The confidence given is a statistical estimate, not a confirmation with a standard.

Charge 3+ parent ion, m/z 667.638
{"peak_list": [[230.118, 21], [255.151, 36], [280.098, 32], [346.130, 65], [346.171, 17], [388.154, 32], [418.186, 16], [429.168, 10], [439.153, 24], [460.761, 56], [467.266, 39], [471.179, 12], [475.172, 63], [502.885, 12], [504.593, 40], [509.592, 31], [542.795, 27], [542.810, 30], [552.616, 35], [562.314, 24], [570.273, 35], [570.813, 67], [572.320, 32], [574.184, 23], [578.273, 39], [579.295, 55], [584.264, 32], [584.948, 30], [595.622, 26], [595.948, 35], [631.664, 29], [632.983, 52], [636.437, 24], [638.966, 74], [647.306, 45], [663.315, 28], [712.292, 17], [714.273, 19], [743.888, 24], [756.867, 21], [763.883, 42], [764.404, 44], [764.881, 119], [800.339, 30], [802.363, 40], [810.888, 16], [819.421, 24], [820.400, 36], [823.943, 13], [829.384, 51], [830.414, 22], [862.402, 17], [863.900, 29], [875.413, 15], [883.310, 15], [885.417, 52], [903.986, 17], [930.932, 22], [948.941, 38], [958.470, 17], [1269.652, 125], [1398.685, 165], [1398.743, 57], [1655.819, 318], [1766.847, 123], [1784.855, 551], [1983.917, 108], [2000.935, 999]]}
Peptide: SEEEQEEGYRK(cam)PSYGR 0.90
Mods: carbamidomethylation on K11 | Chemical formula: C83H125N25O33 | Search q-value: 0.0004 | Protein: Uncharacterized protein At5g39570 (At5g39570, Q9FKA5) | Residues: 244-259 | Species: Arabidopsis thaliana | Precursor neutral mass: 1999.892 Da | Stretches of unproven order: S1-E2, G8-Y9, P12-R16
Annotated peaks:
* 346.130 = b3
* 460.761 = y7(2+)
* 475.172 = b4
* 562.314 = GYRK(cam) internal
* 570.813 = y9(2+)
* 579.295 = y5
* 595.622 = y14(3+)
* 714.273 = b6-H2O
* 763.883 = y12(2+)
* 764.404 = y6
* 948.941 = y15-NH3(2+)
* 1269.652 = y10
* 1398.685 = y11
* 1655.819 = y13
* 1766.847 = y14-H2O
* 1784.855 = y14

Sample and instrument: Sample origin: Arabidopsis thaliana. Conditions of this sample: material: seedlings; time: 10 days; extract: anti-GFP immunoprecipitation. Digestion of the proteins employed trypsin. Fragmentation was carried out by CID, with timsTOF Pro as the instrument.